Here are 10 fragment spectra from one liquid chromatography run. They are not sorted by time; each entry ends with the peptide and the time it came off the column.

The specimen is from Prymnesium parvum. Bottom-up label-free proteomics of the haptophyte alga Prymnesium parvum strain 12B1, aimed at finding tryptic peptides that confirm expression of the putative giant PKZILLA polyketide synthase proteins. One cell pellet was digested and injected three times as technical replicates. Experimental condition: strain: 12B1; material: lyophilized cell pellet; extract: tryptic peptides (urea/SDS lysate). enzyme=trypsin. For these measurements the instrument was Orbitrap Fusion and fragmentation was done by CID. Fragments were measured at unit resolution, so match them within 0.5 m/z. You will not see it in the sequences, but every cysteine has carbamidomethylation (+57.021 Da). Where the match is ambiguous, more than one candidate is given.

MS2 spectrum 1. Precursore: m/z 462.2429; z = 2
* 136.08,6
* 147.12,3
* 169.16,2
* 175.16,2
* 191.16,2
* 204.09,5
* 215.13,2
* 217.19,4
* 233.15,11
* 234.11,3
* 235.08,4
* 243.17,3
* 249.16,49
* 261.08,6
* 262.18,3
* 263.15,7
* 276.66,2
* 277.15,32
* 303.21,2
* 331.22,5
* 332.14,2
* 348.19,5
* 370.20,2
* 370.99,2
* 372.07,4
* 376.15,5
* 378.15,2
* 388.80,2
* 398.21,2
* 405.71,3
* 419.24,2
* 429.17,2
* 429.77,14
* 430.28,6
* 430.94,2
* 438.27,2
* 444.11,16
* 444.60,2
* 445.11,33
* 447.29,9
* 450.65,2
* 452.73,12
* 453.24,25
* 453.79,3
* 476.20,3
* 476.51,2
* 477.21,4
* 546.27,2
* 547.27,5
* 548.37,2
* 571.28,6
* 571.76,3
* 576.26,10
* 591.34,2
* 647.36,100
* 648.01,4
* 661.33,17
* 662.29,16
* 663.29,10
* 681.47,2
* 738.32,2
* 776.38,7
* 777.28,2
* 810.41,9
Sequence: LYAETAQK, 0.95
What each peak is:
136.08: Y immonium
147.12: y(1)+
249.16: a(2)+
277.15: b(2)+
348.19: b(3)+
405.71: y(7)++
430.28: y(4)-NH3+
447.29: y(4)+
453.24: precursor-H2O++
477.21: b(4)+
576.26: y(5)+
647.36: y(6)+
810.41: y(7)+
Recorded at 18.9 min

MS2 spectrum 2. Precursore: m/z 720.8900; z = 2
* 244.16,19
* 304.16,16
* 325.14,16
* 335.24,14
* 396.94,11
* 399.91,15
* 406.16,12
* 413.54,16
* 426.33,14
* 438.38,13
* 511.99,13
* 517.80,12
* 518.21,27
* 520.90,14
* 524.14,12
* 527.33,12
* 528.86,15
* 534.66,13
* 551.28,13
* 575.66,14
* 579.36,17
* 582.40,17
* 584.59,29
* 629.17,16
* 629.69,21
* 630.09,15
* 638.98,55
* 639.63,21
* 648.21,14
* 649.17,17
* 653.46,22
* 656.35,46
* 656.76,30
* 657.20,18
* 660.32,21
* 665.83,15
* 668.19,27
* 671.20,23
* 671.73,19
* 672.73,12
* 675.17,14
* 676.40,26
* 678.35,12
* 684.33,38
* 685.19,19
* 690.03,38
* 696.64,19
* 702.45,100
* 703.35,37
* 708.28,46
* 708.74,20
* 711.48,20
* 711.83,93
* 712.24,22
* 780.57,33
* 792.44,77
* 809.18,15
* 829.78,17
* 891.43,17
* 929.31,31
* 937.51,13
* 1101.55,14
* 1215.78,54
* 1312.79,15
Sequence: KPNPLVGGGGGTASTK, 0.99
What each peak is:
335.24: y(3)+
396.94: y(10)++
406.16: y(4)+
551.28: y(13)++
649.17: b(6)+
656.76: y(15)++
660.32: y(8)-H2O+
678.35: y(8)+
711.83: precursor-H2O++
792.44: y(10)+
891.43: y(11)+
1101.55: y(13)+
1215.78: y(14)+
1312.79: y(15)+
Recorded at 20.4 min

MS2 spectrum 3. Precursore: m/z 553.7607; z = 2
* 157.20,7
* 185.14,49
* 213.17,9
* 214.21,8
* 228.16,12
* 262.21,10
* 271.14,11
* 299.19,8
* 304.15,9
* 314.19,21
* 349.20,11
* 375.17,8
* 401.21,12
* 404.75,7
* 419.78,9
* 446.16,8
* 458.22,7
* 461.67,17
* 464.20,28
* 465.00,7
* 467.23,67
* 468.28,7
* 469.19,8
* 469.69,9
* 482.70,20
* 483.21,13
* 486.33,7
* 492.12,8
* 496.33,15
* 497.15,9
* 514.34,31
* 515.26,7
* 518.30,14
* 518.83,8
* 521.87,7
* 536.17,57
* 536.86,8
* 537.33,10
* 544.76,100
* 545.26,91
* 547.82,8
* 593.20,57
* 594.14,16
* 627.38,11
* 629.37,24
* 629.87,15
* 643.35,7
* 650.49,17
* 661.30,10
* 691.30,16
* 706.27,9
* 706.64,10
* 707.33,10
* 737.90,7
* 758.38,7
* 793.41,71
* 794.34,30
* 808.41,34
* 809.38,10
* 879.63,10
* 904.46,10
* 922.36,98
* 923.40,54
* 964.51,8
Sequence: ALESLEDSDK, 0.99
What each peak is:
157.20: a(2)+
185.14: b(2)+
262.21: y(2)+
314.19: b(3)+
349.20: y(3)+
401.21: b(4)+
446.16: y(4)-H2O+
461.67: y(8)++
464.20: y(4)+
486.33: a(5)+
496.33: b(5)-H2O+
514.34: b(5)+
515.26: b(5)+ iso1
518.30: y(9)++
544.76: precursor-H2O++
593.20: y(5)+
594.14: y(5)+ iso1
643.35: b(6)+
706.27: y(6)+
758.38: b(7)+
793.41: y(7)+
794.34: y(7)+ iso1
922.36: y(8)+
923.40: y(8)+ iso1
Recorded at 40.5 min

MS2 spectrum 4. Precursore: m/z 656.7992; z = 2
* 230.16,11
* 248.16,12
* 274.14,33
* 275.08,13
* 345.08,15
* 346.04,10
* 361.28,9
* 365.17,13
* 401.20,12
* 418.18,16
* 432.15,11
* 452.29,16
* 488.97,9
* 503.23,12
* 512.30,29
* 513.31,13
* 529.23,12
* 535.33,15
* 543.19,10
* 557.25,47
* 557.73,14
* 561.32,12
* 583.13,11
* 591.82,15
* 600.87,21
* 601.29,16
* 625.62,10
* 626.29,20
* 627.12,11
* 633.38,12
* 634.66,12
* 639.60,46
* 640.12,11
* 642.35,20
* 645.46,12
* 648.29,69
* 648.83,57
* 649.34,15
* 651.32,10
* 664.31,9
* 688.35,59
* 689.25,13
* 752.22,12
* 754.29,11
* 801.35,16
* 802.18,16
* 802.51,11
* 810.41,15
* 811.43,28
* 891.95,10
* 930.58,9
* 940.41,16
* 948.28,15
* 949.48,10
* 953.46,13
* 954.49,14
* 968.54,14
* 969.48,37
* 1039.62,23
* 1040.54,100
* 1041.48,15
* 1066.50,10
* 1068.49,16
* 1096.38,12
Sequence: LCASENWGFTK, 0.99
What each peak is:
230.16: y(2)-H2O+
248.16: y(2)+
274.14: b(2)+
345.08: b(3)+
432.15: b(4)+
452.29: y(4)+
543.19: b(5)-H2O+
561.32: b(5)+
648.29: precursor-H2O++
752.22: y(6)+
968.54: y(8)+
1039.62: y(9)+
Recorded at 75.2 min

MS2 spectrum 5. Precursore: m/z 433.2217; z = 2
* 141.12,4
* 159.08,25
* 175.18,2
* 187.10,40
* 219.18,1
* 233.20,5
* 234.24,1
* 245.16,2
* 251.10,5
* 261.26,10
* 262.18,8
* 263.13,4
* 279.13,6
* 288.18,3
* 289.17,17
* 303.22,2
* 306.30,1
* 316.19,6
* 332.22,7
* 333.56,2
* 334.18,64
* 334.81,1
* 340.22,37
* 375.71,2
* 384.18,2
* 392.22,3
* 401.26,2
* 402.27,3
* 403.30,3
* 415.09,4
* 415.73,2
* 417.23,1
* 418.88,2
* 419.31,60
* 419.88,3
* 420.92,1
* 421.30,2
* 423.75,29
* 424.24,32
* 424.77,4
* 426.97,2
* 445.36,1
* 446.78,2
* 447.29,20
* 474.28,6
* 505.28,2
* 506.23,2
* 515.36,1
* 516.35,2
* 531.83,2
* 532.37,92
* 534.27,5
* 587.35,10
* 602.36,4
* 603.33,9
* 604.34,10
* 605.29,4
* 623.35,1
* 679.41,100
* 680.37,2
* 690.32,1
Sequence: DAFISAGGK, 0.99
What each peak is:
159.08: a(2)+
187.10: b(2)+
261.26: y(3)+
316.19: b(3)-H2O+
332.22: y(4)+
334.18: b(3)+
340.22: y(7)++
401.26: y(5)-H2O+
402.27: y(5)-NH3+
419.31: y(5)+
424.24: precursor-H2O++
447.29: b(4)+
532.37: y(6)+
534.27: b(5)+
587.35: b(6)-H2O+
605.29: b(6)+
679.41: y(7)+
680.37: y(7)+ iso1
Recorded at 39.8 min

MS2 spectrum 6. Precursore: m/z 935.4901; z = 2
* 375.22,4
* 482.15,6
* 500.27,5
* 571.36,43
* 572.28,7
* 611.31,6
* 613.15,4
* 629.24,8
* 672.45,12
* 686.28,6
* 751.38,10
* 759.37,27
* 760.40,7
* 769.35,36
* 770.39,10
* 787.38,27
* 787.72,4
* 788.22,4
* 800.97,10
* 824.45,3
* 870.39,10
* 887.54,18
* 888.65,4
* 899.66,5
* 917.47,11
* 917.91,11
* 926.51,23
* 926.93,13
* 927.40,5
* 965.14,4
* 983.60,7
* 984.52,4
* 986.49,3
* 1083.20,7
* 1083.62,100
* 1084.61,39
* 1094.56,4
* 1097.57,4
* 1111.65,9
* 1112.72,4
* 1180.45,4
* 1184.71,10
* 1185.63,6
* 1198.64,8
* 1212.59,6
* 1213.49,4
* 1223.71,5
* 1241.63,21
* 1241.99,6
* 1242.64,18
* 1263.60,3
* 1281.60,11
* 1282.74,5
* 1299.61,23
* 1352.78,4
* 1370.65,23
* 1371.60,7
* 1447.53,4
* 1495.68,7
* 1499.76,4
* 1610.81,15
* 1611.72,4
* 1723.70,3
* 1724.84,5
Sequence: LGVTEEGTPVQSTPVDLK, 0.99
What each peak is:
375.22: y(3)+
482.15: b(5)-H2O+
500.27: b(5)+
571.36: y(5)+
572.28: y(5)+ iso1
611.31: b(6)-H2O+
629.24: b(6)+
672.45: y(6)+
686.28: b(7)+
759.37: y(7)+ or a(8)+
769.35: b(8)-H2O+
770.39: b(8)-H2O+ iso1
787.38: b(8)+
800.97: y(15)++
887.54: y(8)+
888.65: y(8)+ iso1
926.51: precursor-H2O++
983.60: b(10)+
984.52: b(10)+ iso1
986.49: y(9)+
1083.62: y(10)+
1084.61: y(10)+ iso1
1094.56: b(11)-NH3+
1111.65: b(11)+
1112.72: b(11)+ iso1
1184.71: y(11)+
1185.63: y(11)+ iso1
1198.64: b(12)+
1223.71: y(12)-H2O+
1241.63: y(12)+
1281.60: b(13)-H2O+
1299.61: b(13)+
1352.78: y(13)-H2O+
1370.65: y(13)+
1371.60: y(13)+ iso1
1495.68: b(15)+
1499.76: y(14)+
1610.81: b(16)+
1611.72: b(16)+ iso1
Recorded at 76.3 min

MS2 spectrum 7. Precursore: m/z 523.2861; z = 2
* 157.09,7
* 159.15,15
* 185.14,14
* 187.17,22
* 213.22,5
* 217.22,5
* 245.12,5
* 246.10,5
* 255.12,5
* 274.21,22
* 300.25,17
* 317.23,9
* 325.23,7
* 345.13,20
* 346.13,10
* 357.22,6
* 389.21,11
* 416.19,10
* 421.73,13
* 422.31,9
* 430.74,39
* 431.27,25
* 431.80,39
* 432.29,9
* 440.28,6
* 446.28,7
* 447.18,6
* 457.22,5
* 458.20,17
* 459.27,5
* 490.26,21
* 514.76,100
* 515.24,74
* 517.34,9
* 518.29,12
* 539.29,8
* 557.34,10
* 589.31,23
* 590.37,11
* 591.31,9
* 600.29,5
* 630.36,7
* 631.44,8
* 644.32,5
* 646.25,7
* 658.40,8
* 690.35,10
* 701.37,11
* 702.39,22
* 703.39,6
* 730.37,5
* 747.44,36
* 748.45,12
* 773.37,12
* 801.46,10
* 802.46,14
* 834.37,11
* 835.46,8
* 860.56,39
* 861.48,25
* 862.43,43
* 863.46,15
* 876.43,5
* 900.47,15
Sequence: AICAIAEGLK, 0.99
What each peak is:
157.09: a(2)+
185.14: b(2)+
300.25: y(3)-NH3+
317.23: y(3)+ or a(3)+
345.13: b(3)+
416.19: b(4)+
431.27: y(8)++
446.28: y(4)+
514.76: precursor-H2O++
515.24: precursor-NH3++
517.34: y(5)+
600.29: b(6)+
630.36: y(6)+
701.37: y(7)+
Recorded at 64.4 min

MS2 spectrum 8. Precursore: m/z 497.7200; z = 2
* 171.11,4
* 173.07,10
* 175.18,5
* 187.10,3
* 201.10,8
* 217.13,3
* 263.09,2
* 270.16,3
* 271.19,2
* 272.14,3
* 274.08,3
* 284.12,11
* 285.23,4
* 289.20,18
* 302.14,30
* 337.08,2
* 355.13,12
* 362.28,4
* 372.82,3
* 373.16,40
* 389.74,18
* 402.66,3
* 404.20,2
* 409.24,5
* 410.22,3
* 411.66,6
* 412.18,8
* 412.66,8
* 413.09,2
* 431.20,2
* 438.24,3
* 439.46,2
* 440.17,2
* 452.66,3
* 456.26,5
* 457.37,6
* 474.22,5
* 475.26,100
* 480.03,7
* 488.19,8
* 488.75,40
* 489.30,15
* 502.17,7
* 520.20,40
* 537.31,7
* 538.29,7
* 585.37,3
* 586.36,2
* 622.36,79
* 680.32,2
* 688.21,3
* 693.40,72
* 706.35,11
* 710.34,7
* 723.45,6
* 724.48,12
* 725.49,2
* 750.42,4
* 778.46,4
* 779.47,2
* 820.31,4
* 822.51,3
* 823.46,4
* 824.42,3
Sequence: DGEAFWNR, 0.99
What each peak is:
173.07: b(2)+
175.18: y(1)+
272.14: y(2)-NH3+
274.08: a(3)+
284.12: b(3)-H2O+
289.20: y(2)+
302.14: b(3)+
355.13: b(4)-H2O+
373.16: b(4)+
475.26: y(3)+
488.75: precursor-H2O++
502.17: b(5)-H2O+
520.20: b(5)+
622.36: y(4)+
688.21: b(6)-H2O+
693.40: y(5)+
706.35: b(6)+
820.31: b(7)+
822.51: y(6)+
Recorded at 69.4 min

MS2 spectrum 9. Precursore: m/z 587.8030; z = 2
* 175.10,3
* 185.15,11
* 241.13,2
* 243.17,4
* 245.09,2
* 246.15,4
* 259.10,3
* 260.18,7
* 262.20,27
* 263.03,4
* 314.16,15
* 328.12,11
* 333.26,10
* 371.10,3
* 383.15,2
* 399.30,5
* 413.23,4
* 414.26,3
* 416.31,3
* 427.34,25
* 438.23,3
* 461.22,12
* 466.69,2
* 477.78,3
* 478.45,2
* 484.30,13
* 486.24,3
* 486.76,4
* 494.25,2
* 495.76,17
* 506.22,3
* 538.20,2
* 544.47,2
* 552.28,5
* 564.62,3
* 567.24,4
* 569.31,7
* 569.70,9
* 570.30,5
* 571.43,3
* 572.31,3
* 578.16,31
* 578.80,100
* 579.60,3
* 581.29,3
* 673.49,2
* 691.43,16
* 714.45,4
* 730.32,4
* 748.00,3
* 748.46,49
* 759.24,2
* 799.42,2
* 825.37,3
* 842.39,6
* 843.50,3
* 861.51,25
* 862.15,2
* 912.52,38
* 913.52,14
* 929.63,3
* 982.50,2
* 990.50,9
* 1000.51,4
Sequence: ALELGTEQSAR, 0.99
What each peak is:
175.10: y(1)+
185.15: b(2)+
246.15: y(2)+
314.16: b(3)+
333.26: y(3)+
399.30: a(4)+
427.34: b(4)+
461.22: y(4)+
484.30: b(5)+
495.76: y(9)++
572.31: y(5)-H2O+
578.80: precursor-H2O++
691.43: y(6)+
714.45: b(7)+
730.32: y(7)-H2O+
748.46: y(7)+
825.37: b(8)-NH3+
842.39: b(8)+
861.51: y(8)+
912.52: b(9)-NH3+
913.52: b(9)-NH3+ iso1
929.63: b(9)+
982.50: b(10)-H2O+
990.50: y(9)+
1000.51: b(10)+
Recorded at 43.2 min

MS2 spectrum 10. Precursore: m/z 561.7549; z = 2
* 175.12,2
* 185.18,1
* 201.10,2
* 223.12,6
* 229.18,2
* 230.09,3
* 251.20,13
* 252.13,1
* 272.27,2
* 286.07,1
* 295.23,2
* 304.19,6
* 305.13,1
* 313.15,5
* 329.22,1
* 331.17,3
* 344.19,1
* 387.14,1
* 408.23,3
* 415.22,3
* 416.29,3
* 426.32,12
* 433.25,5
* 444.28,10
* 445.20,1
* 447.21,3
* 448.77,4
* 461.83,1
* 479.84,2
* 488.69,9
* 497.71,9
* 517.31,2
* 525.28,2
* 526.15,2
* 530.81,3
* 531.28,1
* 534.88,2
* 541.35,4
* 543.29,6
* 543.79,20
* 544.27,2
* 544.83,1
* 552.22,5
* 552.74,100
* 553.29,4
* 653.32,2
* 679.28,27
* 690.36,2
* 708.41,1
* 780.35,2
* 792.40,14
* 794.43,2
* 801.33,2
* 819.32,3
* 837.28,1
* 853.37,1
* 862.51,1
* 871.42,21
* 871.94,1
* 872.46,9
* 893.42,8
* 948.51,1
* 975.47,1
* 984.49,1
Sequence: AGTTLDMEER, 0.99
What each peak is:
175.12: y(1)+
230.09: b(3)+
304.19: y(2)+
313.15: b(4)-H2O+
331.17: b(4)+
415.22: y(3)-H2O+
426.32: b(5)-H2O+
433.25: y(3)+
444.28: b(5)+
445.20: b(5)+ iso1
447.21: y(7)++
488.69: y(8)-H2O++
497.71: y(8)++
541.35: b(6)-H2O+
552.74: precursor-H2O++
679.28: y(5)+
690.36: b(7)+
792.40: y(6)+
819.32: b(8)+
893.42: y(7)+
Recorded at 41.4 min